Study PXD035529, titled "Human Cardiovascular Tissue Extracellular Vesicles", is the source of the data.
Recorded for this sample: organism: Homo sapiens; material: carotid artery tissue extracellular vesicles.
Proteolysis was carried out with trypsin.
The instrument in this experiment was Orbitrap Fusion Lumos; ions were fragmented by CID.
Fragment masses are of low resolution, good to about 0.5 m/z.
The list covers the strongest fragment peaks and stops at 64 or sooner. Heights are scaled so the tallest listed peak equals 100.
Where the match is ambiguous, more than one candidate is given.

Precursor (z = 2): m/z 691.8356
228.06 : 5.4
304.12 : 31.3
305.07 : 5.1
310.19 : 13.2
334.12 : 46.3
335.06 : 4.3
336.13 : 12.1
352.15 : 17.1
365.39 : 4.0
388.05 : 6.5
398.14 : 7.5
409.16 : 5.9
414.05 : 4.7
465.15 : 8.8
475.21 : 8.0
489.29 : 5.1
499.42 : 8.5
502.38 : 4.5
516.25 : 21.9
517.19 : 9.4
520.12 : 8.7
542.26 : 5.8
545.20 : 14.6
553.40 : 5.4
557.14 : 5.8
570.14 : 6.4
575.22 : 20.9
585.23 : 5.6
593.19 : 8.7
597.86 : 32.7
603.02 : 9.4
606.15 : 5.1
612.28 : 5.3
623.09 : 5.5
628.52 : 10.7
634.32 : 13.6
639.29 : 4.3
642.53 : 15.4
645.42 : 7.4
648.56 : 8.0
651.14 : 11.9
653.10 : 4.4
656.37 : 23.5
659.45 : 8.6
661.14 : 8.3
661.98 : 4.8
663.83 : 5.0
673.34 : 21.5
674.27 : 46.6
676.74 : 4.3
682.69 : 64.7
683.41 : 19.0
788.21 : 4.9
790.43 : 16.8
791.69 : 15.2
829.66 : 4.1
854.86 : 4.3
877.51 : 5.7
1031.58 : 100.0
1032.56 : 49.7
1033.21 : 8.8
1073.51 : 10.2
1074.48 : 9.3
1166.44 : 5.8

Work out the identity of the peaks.
y(2) +YK (310.19); y(3) +V (409.16); y(5) +PQ (634.32); y(7) +VG (790.43); y(8) +S (877.51); y(10) +PG (1031.58); y(10)(2+) (516.25); y(11)(2+) +M[+31.9898] (597.86); y(12)(2+) +T (648.56); b(3) +STM[+31.9898] (352.15); b(6) +PGS (593.19); b(11) (1073.51); y(6)-H2O (673.34); b(3)-H2O (334.12); b(6)-H2O (575.22); b(7)-H2O (674.27); precursor-H2O(2+) (682.69); y(10) isotope (1032.56)

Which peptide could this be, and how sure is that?
1. STM[+31.9898]PGSVGPQVYK [probable]

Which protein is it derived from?
Delta-sarcoglycan (SGCD, Q92629, Homo sapiens), residues 11 to 23.

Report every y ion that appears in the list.
y2, y3, y5, y7, y8, y10, y11 and y12.

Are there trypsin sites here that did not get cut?
No missed cleavages.

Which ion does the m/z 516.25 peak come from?
m/z 516.25 = y(10)(2+); the last 10 residues (PGSVGPQVYK), charge 2+.